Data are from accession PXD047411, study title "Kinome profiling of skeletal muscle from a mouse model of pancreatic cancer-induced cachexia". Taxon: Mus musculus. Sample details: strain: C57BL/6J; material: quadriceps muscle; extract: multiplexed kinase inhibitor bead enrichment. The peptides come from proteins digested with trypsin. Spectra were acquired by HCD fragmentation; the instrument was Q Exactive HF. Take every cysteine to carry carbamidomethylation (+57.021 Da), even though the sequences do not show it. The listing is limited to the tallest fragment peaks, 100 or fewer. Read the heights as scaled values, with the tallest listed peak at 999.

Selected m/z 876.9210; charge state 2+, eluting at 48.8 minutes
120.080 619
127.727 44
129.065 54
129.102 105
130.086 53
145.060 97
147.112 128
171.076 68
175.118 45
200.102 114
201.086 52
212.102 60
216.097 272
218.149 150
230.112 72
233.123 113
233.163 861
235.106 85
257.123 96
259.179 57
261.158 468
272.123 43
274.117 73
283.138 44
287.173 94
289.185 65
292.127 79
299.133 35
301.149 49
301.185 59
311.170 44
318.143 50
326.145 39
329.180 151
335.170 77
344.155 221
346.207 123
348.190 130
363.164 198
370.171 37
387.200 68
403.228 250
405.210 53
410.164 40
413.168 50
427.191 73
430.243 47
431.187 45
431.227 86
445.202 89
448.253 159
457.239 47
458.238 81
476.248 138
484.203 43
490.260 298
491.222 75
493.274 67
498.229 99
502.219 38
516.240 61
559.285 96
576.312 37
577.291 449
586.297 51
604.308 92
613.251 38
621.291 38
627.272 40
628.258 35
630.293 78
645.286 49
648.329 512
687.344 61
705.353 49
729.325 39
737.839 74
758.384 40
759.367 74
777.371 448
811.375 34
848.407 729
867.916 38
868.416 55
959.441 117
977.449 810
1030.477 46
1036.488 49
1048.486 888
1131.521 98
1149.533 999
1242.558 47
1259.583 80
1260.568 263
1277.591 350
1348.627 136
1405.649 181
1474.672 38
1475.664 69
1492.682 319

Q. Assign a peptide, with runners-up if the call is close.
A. {"LFSGAQTAEAEASSGGAAK": 0.99}

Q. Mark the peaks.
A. imm F (120.080) | int. GA (129.065) | y1-18 (129.102) | y1-17 (130.086) | int. SG (145.060) | y1 (147.112) | int. AQ (200.102) | int. AE (201.086) | int. QT-18 (212.102) | int. SGA (216.097) | y2 (218.149) | int. QT (230.112) | a2 (233.163) | int. FS (235.106) | int. GAQ (257.123) | b2 (261.158) | int. AEA (272.123) | int. FSG-18 (274.117) | int. AQT-18 (283.138) | y3 (289.185) | int. FSG (292.127) | int. AQT (301.149) | y4-17 (329.180) | int. SGAQ (344.155) | y4 (346.207) | b3 (348.190) | int. FSGA (363.164) | b4-18 (387.200) | y5 (403.228) | b4 (405.210) | a5 (448.253) | b5-18 (458.238) | b5 (476.248) | y6 (490.260) | y7-18 (559.285) | a6 (576.312) | y7 (577.291) | b6-18 (586.297) | b6 (604.308) | y14-18^2+ (630.293) | y8 (648.329) | b7-18 (687.344) | b7 (705.353) | y17-18^2+ (737.839) | b8-18 (758.384) | b8-17 (759.367) | y9 (777.371) | y18-18^2+ (811.375) | y10 (848.407) | parent-18^2+ (867.916) | parent-18^2+ 13C (868.416) | b10-17 (959.441) | y11 (977.449) | y12-18 (1030.477) | y12 (1048.486) | y13-18 (1131.521) | y13 (1149.533) | y14-18 (1259.583) | y14-17 (1260.568) | y14 (1277.591) | y15 (1348.627) | y16 (1405.649) | y17-18 (1474.672) | y17-17 (1475.664) | y17 (1492.682)

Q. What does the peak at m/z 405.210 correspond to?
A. m/z 405.210 is assigned as b4, that is, the first 4 residues (LFSG), charge 1+.

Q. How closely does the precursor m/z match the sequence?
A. By calculation the m/z is 876.9236, which means an error of -2.9 ppm.